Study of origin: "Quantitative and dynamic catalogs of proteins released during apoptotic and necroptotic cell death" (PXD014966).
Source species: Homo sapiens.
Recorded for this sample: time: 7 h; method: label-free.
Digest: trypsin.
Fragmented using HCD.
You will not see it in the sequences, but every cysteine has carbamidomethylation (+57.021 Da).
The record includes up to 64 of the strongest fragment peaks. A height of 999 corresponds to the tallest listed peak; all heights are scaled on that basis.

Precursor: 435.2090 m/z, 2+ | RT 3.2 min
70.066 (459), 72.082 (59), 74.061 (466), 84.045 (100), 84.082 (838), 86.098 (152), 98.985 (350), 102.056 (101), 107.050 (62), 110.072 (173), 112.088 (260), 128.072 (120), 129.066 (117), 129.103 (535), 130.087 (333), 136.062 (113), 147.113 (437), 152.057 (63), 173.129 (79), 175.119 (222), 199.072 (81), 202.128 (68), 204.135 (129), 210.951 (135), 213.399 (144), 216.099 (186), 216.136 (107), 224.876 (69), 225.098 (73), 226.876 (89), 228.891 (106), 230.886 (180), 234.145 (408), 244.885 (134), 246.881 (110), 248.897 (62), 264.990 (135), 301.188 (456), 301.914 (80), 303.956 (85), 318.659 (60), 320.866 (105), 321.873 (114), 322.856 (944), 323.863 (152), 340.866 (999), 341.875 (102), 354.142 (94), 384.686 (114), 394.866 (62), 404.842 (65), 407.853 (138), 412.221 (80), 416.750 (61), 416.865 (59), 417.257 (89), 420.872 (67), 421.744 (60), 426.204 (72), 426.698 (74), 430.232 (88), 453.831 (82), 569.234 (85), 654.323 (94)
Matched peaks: {"147.113": "y1 +K", "204.135": "y2 +G", "301.188": "y3 +P", "430.232": "y4 +E", "654.323": "y6 +SH", "384.686": "y7^2 +N", "216.099": "b2 +TN", "569.234": "b5 +SHE", "129.103": "y1-H2O", "130.087": "y1-NH3", "412.221": "y4-H2O", "318.659": "y6-H2O^2", "199.072": "b2-NH3", "74.061": "a1", "426.204": "precursor-H2O^2", "426.698": "precursor-NH3^2", "354.142": "internal-SHE", "70.066": "immonium P", "84.045": "immonium E-H2O", "84.082": "immonium K-NH3", "102.056": "immonium E", "110.072": "immonium H"}
What it could be:
1. TNSHEPGK (very high, 99%)
Formula: C35H56N12O14; Calculated mass: 868.4039 Da; Precursor error: -0.5 ppm; Matched intensity: 43%; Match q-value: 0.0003; Source protein: E3 ubiquitin-protein ligase makorin-2 (MKRN2, Q9H000); Location: 94-101; Precursor neutral mass: 868.403 Da